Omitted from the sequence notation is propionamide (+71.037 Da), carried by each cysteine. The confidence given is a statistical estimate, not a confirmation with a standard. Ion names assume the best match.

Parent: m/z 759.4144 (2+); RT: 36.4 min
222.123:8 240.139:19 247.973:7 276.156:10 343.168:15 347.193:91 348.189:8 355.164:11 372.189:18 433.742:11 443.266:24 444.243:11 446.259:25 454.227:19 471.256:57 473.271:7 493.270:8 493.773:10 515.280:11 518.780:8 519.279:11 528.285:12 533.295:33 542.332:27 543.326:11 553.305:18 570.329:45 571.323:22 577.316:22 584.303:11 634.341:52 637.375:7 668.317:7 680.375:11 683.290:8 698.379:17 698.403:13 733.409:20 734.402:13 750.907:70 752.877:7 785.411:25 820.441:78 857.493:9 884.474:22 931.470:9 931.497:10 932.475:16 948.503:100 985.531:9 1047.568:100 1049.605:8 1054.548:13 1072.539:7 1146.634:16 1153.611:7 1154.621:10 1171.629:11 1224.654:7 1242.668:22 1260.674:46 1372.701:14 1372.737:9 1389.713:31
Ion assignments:
1047.568 y10
948.503 y9
347.193 y3
820.441 y8
750.907 prec-NH3^2+
471.256 b4
634.341 y6
1260.674 y12
570.329 b5
533.295 y5
1389.713 y13
542.332 a5
785.411 b7
446.259 y4
1242.668 b12
577.316 b11-H2O^2+
884.474 b8
733.409 y7
454.227 b4-NH3
553.305 b5-NH3
372.189 b3
698.379 b6
1146.634 y11
1372.701 y13-NH3
1054.548 b10-H2O
355.164 b3-NH3
515.280 y5-H2O
680.375 b6-H2O
433.742 b8-H2O^2+
1171.629 b11
276.156 y2
1154.621 b11-H2O isotope
493.773 b9^2+ isotope
985.531 b9
931.470 y9-NH3
493.270 b9^2+
1153.611 b11-H2O
1224.654 b12-H2O
Plausible peptides:
1. KENVVQSVTSVAEK (prob. 99%)
Modified residues: none; Chemical formula: C64H112N18O24; Monoisotopic mass: 1516.8097 Da; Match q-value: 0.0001; Protein: Gamma-synuclein (SNCG, O76070); Position in protein: 45-58; Protein's organism: Homo sapiens; Precursor neutral mass: 1516.814 Da; Cleavage: one end was not made by the enzyme

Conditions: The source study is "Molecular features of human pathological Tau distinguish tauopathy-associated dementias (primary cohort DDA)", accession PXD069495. Species: Homo sapiens. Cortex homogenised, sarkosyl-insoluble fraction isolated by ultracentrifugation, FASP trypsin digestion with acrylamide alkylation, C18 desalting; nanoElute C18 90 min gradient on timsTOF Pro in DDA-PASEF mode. Proteins were proteolysed with trypsin. Note that the instrument was timsTOF Pro.